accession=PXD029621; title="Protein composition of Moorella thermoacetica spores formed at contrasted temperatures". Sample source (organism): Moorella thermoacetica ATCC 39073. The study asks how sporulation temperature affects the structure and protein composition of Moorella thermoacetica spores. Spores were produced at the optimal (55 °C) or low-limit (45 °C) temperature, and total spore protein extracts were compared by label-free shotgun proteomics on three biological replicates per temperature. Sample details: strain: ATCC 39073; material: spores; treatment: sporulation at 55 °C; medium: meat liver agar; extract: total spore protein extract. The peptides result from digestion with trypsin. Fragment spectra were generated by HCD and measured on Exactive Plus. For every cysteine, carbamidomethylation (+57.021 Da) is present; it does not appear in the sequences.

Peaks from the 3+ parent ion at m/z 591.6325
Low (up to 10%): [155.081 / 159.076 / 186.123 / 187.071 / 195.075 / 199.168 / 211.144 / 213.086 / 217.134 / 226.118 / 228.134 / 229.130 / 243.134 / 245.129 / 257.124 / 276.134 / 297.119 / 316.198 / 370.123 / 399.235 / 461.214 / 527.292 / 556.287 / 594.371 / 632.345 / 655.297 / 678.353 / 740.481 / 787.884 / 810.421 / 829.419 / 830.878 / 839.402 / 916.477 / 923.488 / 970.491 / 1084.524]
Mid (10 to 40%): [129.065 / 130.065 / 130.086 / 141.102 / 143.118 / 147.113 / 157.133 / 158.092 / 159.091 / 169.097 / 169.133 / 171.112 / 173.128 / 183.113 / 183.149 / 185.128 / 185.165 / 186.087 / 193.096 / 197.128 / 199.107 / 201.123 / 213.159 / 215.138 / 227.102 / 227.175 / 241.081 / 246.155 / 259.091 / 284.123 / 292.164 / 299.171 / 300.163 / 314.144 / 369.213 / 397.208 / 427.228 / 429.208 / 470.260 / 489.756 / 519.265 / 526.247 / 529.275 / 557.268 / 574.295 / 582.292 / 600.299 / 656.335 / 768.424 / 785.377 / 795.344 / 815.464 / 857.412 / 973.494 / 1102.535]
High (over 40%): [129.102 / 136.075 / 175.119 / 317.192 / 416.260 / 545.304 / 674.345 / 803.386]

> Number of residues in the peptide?
Its length is 16 residues.

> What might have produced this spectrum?
LGQQFPEGLEEEVAAR
How sure: high
Alternatives: none

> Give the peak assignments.
175.119 y1; 246.155 y2; 317.192 y3; 416.260 y4; 545.304 y5; 674.345 y6; 803.386 y7; 916.477 y8; 973.494 y9; 1102.535 y10; 600.299 y11++; 171.112 b2; 299.171 b3; 427.228 b4; 574.295 b5; 857.412 b8; 970.491 b9; 158.092 y1-NH3; 229.130 y2-NH3; 300.163 y3-NH3; 399.235 y4-NH3; 527.292 y5-H2O; 656.335 y6-H2O; 785.377 y7-H2O; 1084.524 y10-H2O; 556.287 b5-H2O; 557.268 b5-NH3; 839.402 b8-H2O; 143.118 a2; 829.419 a8; 159.076 internal EG-CO; 186.087 internal GQ; 187.071 internal EG; 199.107 internal PE-CO; 215.138 internal LE-CO; 217.134 internal FP-CO; 227.102 internal PE; 241.081 internal EE-H2O; 243.134 internal LE; 245.129 internal FP; 257.124 internal QQ; 259.091 internal EE; 276.134 internal QF; 284.123 internal PEG; 314.144 internal GQQ; 397.208 internal PEGL; 461.214 internal GQQF; 526.247 internal PEGLE

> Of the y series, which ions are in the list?
y1, y2, y3, y4, y5, y6, y7, y8, y9, y10 and y11.